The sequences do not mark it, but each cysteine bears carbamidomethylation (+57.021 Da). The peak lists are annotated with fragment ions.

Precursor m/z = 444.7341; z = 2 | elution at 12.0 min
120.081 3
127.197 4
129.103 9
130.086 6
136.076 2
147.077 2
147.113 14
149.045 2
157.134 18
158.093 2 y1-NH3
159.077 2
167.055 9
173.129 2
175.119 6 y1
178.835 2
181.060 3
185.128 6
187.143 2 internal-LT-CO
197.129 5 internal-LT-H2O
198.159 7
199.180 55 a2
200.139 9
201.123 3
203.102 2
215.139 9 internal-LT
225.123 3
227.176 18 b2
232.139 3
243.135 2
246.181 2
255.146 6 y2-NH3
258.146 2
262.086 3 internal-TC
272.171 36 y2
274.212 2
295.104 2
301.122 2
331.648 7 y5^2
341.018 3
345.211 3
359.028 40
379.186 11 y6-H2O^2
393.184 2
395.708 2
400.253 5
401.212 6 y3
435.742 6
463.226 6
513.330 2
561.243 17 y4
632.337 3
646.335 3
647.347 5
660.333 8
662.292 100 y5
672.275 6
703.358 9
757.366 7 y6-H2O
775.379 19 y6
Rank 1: LLTCEPR (0.99)
PTMs: only the fixed ones; Molecular formula: C37H65N11O12S; Calculated mass: 887.4535 Da; Cleavages seen: 6 of 6; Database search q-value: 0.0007; Precursor neutral mass: 887.454 Da

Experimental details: The sample material stems from Stylophora pistillata. The study asks how two pocilloporid corals, Stylophora pistillata and Pocillopora damicornis, adjust their proteomes to ocean acidification. Colonies were kept for about two months in seawater at control (~480 ppm), moderate (~940 ppm) or high (~2800 ppm) pCO2, and whole-body tissue was analysed by label-free quantitative proteomics with three or more replicates per species and treatment. Recorded for this sample: material: whole body tissue; treatment: seawater pCO2 ~480 ppm (control); time: 62 days; medium: seawater at 28 C; method: Q Exactive HF, label-free. The peptides result from digestion with trypsin. For these spectra the fragmentation method was HCD.